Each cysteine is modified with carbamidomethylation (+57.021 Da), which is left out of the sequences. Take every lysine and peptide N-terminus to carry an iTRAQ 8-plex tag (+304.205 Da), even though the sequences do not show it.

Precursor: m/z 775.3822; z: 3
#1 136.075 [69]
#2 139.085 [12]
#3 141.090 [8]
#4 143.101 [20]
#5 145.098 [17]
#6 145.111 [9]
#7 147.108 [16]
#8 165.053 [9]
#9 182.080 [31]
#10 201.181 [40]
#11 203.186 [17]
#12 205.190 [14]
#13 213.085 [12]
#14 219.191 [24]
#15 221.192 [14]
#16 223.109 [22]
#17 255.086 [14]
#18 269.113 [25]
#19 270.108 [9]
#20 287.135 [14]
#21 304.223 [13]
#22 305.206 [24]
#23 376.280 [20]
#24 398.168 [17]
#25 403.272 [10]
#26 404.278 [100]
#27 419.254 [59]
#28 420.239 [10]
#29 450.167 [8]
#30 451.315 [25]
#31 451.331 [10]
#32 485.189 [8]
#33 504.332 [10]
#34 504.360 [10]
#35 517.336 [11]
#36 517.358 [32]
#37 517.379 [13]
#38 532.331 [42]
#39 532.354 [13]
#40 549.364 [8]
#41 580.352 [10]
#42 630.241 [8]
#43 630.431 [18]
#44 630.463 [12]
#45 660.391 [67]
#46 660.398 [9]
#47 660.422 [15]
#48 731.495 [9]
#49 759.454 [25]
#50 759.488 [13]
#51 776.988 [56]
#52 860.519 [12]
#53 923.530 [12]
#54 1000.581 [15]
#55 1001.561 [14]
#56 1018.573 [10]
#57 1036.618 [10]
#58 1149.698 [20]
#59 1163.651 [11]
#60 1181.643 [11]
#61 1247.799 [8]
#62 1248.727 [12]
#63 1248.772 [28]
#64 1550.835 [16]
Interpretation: NLQVTASYPDGQSYQVSY
ID confidence: 0.99
Modified residues: only the fixed ones
Calculated mass: 2323.1275 Da
Precursor error: -1.2 ppm
Share of listed intensity explained: 28%
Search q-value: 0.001
Termini: one end was not made by the enzyme
Peaks accounted for:
136.075,immonium Y
182.080,y1
269.113,y2
270.108,internal-PDG
398.168,internal-PDGQ
419.254,b1
532.331,b2
660.398,b3
759.454,b4
860.519,b5
1000.581,b7-H2O
1001.561,b7-NH3
1018.573,b7
1163.651,b8-H2O
1181.643,b8

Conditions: This one is from Arachis hypogaea. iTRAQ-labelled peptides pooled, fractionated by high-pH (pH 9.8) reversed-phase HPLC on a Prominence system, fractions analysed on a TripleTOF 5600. The sample: run type: fraction series; material: shell; extract: high-pH reversed-phase peptide fraction; itraq channels: mixed treatment conditions. Digestion of the proteins employed trypsin. Spectra from TripleTOF 5600.